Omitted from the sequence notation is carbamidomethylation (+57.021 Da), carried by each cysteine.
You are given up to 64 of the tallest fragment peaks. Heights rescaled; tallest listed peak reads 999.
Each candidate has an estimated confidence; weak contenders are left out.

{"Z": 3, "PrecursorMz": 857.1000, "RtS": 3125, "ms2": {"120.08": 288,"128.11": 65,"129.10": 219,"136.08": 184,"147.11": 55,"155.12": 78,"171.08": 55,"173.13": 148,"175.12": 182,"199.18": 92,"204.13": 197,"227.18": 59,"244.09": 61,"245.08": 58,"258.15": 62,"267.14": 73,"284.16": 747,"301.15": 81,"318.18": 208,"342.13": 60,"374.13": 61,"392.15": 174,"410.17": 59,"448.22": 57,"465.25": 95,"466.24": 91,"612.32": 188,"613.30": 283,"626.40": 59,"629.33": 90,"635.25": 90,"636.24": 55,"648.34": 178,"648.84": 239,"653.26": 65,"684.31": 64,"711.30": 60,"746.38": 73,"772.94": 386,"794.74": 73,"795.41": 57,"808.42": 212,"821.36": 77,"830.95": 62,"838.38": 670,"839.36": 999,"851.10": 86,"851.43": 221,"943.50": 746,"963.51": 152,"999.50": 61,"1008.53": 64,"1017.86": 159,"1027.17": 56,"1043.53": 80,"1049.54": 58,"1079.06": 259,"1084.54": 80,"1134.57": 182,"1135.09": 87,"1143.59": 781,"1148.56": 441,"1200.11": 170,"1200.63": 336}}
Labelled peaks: 120.08 -> imm(F), 171.08 -> b1, 175.12 -> y1, 267.14 -> b2-17, 284.16 -> b2, 466.24 -> b4-18, 626.40 -> y5, 772.94 -> y14^2, 851.10 -> parent-18^3, 851.43 -> parent-17^3, 943.50 -> y17^2, 999.50 -> y18-17^2, 1043.53 -> y19^2, 1079.06 -> y20^2, 1134.57 -> y21-18^2, 1143.59 -> y21^2, 1200.11 -> y22^2
Proposed sequence: (+42.01)-QLEAAEPEDAELTFGSGRPQLLR
P(correct): 0.90
Chemical formula: C111H177N31O39
Monoisotopic mass: 2568.2820 Da
Mass error: -1.5 ppm
Intensity explained: 39%
Bonds covered: 8 of 22
From protein: KN motif and ankyrin repeat domain-containing protein 4 (KANK4, Q5T7N3)
Order taken from the database: A5-E6, P7-D9, A10-R18, P19-L22

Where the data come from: This sample is of Homo sapiens origin. Proteolysis: trypsin. Fragmentation = HCD.